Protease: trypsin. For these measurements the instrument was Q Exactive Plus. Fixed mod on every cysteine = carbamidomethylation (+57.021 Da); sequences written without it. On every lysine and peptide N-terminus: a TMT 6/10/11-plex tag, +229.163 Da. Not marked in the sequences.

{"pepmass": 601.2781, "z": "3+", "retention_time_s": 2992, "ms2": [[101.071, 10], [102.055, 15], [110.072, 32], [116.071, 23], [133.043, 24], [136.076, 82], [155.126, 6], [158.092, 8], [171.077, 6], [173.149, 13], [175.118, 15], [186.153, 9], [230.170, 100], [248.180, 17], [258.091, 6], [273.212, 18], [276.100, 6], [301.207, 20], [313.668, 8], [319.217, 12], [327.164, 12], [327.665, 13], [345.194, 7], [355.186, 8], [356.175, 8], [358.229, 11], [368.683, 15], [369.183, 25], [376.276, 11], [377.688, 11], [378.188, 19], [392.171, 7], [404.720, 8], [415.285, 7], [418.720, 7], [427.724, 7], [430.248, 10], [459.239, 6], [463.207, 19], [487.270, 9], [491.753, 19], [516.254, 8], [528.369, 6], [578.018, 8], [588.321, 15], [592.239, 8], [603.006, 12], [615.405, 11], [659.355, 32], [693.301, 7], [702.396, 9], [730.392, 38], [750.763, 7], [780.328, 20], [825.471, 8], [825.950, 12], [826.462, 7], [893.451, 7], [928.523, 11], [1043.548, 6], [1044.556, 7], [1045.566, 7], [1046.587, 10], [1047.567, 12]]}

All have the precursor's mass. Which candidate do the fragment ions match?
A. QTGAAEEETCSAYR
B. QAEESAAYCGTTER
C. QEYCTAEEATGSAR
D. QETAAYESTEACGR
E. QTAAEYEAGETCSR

D. Matching b and y ions: 2 for A, 2 for B, 3 for C, 11 for D and 5 for E.

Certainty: 99%
Fragment annotation: 230.17 cleaved tag | 136.08 imm Y | 730.39 b5 | 659.36 b4 | 133.04 imm C(cam) | 780.33 y7 | 463.21 y4 | 175.12 y1 | 588.32 b3 | 102.06 imm E | 358.23 b1 | 101.07 imm Q | 487.27 b2 | 702.40 a5 | 158.09 y1-NH3 | 693.30 y6 | 392.17 y3 | 893.45 b6